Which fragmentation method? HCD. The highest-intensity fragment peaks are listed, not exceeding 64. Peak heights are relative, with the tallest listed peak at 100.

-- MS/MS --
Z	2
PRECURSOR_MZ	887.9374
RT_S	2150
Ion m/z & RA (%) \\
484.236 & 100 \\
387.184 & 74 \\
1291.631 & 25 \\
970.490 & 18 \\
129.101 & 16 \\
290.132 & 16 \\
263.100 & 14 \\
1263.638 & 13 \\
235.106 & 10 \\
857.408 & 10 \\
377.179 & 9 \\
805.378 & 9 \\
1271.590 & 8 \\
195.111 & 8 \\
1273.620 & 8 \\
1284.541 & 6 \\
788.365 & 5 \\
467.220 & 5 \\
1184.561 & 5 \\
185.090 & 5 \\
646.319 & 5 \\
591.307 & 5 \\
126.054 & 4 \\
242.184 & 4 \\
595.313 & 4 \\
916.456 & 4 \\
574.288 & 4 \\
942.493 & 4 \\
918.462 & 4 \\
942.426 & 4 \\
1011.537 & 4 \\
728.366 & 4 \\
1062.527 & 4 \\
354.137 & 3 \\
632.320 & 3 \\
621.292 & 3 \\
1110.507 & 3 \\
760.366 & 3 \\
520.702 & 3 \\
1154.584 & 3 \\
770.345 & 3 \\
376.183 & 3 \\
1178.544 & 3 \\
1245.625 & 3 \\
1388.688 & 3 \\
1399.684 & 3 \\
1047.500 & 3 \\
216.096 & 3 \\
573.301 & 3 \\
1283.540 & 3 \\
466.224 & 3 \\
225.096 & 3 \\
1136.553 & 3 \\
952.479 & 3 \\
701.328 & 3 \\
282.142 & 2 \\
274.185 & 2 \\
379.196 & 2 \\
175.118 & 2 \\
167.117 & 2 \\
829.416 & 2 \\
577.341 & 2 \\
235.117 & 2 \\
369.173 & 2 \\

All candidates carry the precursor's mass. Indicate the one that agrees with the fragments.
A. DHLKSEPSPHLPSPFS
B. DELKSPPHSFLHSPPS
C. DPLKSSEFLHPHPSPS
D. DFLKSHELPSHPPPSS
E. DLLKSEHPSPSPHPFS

The peptide is DFLKSHELPSHPPPSS (D). Matched fragment ions of the b and y series: 0 for A, 2 for B, 6 for C, 20 for D and 0 for E.

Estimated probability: 99%
Peak annotations: 290.132 is y_3 | 387.184 is y_4 | 484.236 is y_5 | 621.292 is y_6 | 805.378 is y_8 | 918.462 is y_9 | 1047.500 is y_10 | 1184.561 is y_11 | 1271.590 is y_12 | 1399.684 is y_13 | 263.100 is b_2 | 376.183 is b_3 | 591.307 is b_5 | 728.366 is b_6 | 857.408 is b_7 | 970.490 is b_8 | 1154.584 is b_10 | 1291.631 is b_11 | 646.319 is b_11 2+ | 1388.688 is b_12 | 369.173 is y_4-H2O | 466.224 is y_5-H2O | 573.301 is b_5-H2O | 952.479 is b_8-H2O | 1136.553 is b_10-H2O | 1273.620 is b_11-H2O | 235.106 is a_2 | 829.416 is a_7 | 942.493 is a_8 | 1263.638 is a_11 | 167.117 is int. PP-CO | 185.090 is int. PS | 195.111 is int. PP | 225.096 is int. SH | 235.117 is int. HP | 242.184 is int. LK | 282.142 is int. PPS | 354.137 is int. SHE | 379.196 is int. PPPS | 467.220 is int. SHEL